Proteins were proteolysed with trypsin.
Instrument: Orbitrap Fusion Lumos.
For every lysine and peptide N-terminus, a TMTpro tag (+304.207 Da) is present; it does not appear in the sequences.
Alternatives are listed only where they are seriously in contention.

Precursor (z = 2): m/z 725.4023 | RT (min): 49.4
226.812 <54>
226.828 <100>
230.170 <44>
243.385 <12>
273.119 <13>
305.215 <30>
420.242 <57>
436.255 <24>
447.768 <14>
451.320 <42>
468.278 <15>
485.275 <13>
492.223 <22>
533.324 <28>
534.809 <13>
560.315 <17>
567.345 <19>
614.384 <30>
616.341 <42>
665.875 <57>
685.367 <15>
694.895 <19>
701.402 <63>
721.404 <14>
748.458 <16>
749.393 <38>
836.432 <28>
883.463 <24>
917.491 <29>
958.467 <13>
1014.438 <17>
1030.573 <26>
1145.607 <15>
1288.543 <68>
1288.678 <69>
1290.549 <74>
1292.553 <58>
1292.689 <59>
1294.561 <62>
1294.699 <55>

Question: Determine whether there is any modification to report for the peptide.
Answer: No, none.

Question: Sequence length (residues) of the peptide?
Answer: It has 7 residues.

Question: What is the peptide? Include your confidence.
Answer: DISESYK (90%)

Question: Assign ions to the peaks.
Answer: 305.22 = tag ion; 420.24 = b1+; 451.32 = y1+; 533.32 = b2+; 614.38 = y2+; 721.40 = a4+; 749.39 = b4+; 836.43 = b5+; 917.49 = y5+; 1030.57 = y6+